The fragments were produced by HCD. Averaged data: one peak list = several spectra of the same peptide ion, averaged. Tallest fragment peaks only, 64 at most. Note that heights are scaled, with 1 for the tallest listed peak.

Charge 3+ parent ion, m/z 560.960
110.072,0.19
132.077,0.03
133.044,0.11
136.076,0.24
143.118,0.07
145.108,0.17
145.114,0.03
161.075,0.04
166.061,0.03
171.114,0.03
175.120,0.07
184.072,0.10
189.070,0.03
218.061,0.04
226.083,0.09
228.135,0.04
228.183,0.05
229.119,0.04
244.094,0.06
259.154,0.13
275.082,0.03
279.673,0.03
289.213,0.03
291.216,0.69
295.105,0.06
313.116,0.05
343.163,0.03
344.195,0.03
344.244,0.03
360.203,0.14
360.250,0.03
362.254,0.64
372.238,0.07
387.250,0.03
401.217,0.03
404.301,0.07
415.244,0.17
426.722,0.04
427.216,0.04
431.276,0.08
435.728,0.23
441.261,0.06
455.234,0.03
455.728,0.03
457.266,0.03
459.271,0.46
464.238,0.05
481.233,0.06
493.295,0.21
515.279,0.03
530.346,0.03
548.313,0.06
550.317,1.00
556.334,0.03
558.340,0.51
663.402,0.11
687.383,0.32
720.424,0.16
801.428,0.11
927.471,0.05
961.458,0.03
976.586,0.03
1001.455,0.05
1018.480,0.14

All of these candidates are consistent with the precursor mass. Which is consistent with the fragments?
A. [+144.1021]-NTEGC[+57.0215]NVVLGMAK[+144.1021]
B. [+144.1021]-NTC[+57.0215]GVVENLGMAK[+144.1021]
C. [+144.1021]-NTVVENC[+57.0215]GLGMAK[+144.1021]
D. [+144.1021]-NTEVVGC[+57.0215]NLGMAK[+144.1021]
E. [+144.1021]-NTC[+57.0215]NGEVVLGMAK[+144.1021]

Answer: C

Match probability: 0.99
Assigned peaks:
291.216: y1
362.254: y2
493.295: y3
550.317: y4
663.402: y5
720.424: y6
259.154: b1
360.203: b2
459.271: b3
558.340: b4
687.383: b5
801.428: b6
961.458: b7
1018.480: b8
344.244: y2-H2O
441.261: b3-H2O
1001.455: b8-NH3
431.276: a3
530.346: a4
143.118: internal GL-CO
161.075: internal GM-CO
171.114: internal GL
189.070: internal GM
218.061: internal C[+57.0215]G
226.083: internal EN-H2O
228.135: internal GLG
229.119: internal VE
244.094: internal EN
275.082: internal NC[+57.0215]
343.163: internal VEN
133.044: imm. C(cam)
145.108: cleaved tag